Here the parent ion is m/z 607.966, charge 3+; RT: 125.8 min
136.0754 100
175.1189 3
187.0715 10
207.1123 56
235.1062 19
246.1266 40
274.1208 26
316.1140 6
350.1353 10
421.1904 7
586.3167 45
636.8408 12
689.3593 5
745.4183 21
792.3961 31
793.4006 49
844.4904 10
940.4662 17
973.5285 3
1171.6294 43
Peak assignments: Y immonium 136.0754; a2 207.1123; y10^2 586.3167; y10 1171.6294; y6 745.4183; b2 235.1062; y11^2 636.8408; internal AD 187.0715; y7 844.4904; b3 350.1353; internal DAE 316.1140; y1 175.1189; y8 973.5285
Sequences that fit:
* YADAETPTEVAEELKR - secure
Mods: none
Elemental formula: C78H124N20O30
Monoisotopic mass: 1820.8792 Da
Explained intensity: 66%
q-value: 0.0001
Protein match: Pyridoxine 5'-phosphate synthase (pdxJ, Q88MY2)
Position in protein: 162-177
Order not fixed by the main ion series: Y1-A2, A4-E5, P7-T8, A11-K15

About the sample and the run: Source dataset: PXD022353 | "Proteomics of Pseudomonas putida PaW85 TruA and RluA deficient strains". The sample derives from Pseudomonas putida KT2440. Experimental condition: strain: PaW85 (KT2440 isogenic); material: whole cells; genotype: wild type; medium: M9 glucose + casamino acids; time: mid-log phase. The proteins underwent trypsin digestion. Mass spectrometer used: LTQ Orbitrap XL.